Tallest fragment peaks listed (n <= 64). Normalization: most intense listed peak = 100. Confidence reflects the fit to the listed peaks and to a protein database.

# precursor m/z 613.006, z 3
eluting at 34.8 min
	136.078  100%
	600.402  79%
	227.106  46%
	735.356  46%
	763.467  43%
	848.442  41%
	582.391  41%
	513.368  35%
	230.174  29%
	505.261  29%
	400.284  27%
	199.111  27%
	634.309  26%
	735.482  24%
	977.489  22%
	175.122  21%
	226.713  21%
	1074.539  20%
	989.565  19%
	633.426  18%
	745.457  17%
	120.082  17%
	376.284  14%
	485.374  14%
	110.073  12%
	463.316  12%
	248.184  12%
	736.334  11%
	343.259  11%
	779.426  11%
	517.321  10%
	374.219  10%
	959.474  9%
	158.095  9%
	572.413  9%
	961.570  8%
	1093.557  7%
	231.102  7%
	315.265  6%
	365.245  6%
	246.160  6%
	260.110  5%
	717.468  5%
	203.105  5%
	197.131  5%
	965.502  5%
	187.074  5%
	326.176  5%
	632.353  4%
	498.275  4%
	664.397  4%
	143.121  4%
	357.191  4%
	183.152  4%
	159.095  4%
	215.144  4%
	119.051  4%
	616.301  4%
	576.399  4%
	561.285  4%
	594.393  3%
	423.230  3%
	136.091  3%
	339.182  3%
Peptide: [TMT6plex]-LGISYPELTEMQAR [0.99]
Elemental formula: C78[13C]4H134N19[15N]O25S; Explained intensity: 79%; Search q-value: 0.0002; Residues whose order the peaks leave open: none
Assignments: [(175.122, "y1"), (246.160, "y2"), (374.219, "y3"), (505.261, "y4"), (634.309, "y5"), (735.356, "y6"), (848.442, "y7"), (977.489, "y8"), (1074.539, "y9"), (343.259, "b1"), (400.284, "b2"), (513.368, "b3"), (600.402, "b4"), (763.467, "b5"), (989.565, "b7"), (158.095, "y1-17"), (357.191, "y3-17"), (616.301, "y5-18"), (959.474, "y8-18"), (582.391, "b4-18"), (745.457, "b5-18"), (315.265, "a1"), (485.374, "a3"), (572.413, "a4"), (735.482, "a5"), (961.570, "a7"), (197.131, "internal-LT-18"), (199.111, "internal-PE-28"), (203.105, "internal-TE-28"), (215.144, "internal-LT"), (227.106, "internal-PE"), (231.102, "internal-TE"), (260.110, "internal-MQ"), (136.078, "Imm-Y"), (230.174, "cleaved tag")]

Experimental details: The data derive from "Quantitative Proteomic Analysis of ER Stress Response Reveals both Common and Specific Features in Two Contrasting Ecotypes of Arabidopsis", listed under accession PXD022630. This sample is of Arabidopsis thaliana origin. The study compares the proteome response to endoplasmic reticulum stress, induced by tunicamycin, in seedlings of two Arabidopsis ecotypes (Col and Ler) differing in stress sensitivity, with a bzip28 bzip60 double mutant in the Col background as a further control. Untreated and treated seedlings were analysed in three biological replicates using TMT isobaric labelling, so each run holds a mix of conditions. Conditions of this sample: material: whole seedlings. Digestion was done with trypsin. Instrument: Q Exactive (fragmentation by HCD).